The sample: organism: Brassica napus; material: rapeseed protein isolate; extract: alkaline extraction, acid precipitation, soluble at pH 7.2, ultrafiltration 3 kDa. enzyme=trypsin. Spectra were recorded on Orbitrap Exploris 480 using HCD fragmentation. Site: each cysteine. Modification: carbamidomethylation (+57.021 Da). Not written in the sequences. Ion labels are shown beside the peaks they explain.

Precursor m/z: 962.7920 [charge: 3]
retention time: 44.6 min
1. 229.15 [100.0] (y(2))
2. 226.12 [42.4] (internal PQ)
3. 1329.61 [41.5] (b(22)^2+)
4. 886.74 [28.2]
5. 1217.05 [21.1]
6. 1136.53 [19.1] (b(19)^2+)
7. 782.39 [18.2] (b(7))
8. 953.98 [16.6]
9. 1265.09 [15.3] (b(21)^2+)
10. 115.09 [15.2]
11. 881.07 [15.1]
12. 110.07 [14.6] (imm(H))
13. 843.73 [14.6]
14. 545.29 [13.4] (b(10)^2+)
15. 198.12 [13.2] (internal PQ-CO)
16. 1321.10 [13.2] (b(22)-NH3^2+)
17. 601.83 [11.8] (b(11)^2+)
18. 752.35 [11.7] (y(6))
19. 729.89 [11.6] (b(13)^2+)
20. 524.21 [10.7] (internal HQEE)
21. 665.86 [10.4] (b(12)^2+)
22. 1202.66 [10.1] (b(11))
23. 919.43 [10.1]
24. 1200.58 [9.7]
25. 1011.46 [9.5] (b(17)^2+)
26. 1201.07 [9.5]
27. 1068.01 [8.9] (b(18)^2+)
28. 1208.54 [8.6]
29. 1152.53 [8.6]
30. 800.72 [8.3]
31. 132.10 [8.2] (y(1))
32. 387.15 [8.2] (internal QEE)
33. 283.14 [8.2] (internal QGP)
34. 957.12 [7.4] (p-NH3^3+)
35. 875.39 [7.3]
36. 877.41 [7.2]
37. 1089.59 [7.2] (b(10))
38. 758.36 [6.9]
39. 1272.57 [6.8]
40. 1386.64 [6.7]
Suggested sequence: SQGPQQRPPLLQQCCNELHQEEPL (very strong, 99%)
Molecular formula: C120H192N38O41S2; Matched intensity: 67%; Measured neutral mass: 2885.354 Da